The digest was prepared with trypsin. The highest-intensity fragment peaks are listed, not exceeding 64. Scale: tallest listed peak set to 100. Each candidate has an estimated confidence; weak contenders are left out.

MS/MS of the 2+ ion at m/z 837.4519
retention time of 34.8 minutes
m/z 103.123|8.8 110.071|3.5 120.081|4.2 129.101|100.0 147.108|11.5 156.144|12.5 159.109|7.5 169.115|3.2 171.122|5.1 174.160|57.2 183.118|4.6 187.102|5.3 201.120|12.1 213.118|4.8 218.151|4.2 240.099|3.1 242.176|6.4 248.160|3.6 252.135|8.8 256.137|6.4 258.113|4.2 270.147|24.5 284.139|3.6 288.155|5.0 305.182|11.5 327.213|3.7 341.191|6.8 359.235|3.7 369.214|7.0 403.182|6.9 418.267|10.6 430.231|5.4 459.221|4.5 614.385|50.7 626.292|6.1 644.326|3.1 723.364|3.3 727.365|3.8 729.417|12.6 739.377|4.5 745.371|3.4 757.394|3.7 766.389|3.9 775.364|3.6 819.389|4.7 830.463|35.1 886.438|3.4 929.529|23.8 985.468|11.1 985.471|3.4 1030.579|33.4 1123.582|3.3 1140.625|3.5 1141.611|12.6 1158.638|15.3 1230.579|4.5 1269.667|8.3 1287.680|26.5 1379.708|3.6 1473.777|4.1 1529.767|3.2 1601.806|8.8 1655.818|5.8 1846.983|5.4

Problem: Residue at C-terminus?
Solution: The residue is lysine (K).

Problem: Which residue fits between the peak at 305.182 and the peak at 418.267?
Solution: Observed difference: 113.085. Matching residue: leucine or isoleucine (L/I). Residue mass: 113.084.

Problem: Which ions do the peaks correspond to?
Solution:
m/z 129.101: y1-H2O+
m/z 218.151: y2+
m/z 270.147: b3-H2O+
m/z 288.155: b3+
m/z 305.182: y3+
m/z 369.214: b4-H2O+
m/z 403.182: internal SSVE
m/z 418.267: y4+
m/z 430.231: internal QTVT
m/z 614.385: y6+
m/z 644.326: b6+
m/z 727.365: b7-H2O+
m/z 729.417: y7+
m/z 745.371: b7+
m/z 830.463: y8+
m/z 929.529: y9+
m/z 1030.579: y10+
m/z 1140.625: y11-H2O+
m/z 1141.611: y11-NH3+
m/z 1158.638: y11+
m/z 1269.667: y12-H2O+
m/z 1287.680: y12+
m/z 1473.777: y14+

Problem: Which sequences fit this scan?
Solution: ISSVEQTVTDPVLSAK (confidence 99%)